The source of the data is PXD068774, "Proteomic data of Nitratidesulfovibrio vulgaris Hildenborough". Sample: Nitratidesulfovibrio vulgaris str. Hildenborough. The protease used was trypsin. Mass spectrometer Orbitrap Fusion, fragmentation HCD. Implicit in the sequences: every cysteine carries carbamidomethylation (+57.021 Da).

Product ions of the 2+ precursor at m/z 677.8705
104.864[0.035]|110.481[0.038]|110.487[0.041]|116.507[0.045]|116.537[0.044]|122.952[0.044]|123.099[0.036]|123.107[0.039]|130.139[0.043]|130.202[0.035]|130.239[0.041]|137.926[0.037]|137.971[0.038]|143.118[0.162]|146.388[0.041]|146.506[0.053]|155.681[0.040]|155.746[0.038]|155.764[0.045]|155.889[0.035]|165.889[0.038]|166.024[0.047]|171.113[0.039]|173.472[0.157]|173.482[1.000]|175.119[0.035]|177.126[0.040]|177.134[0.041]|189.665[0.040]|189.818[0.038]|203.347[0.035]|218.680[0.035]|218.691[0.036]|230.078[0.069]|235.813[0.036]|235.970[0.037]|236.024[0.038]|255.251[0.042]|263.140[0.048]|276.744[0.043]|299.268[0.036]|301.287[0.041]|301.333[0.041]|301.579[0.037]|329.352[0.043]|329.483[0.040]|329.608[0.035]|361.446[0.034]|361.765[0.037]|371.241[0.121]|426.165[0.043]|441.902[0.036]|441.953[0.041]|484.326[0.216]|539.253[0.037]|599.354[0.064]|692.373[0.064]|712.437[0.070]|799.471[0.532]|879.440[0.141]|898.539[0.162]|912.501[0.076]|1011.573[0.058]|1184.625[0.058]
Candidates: {"GLDGNVSIDLPVR": "very high, 99%"}
Elemental formula: C58H99N17O20
Bond coverage: 8 of 12
Protein: DUF748 domain-containing protein (DVU_0961, Q72DG8)
Location: 1118-1130
Taxon: Nitratidesulfovibrio vulgaris
Precursor neutral mass: 1353.726 Da
Residues the ladder does not order: G1-L2, D3-N5, P11-V12
Explained peaks: a2 143.118; b2 171.113; y1 175.119; y3 371.241; y4 484.326; b6-NH3 539.253; y5 599.354; y6 712.437; y7 799.471; y8 898.539; y11 1184.625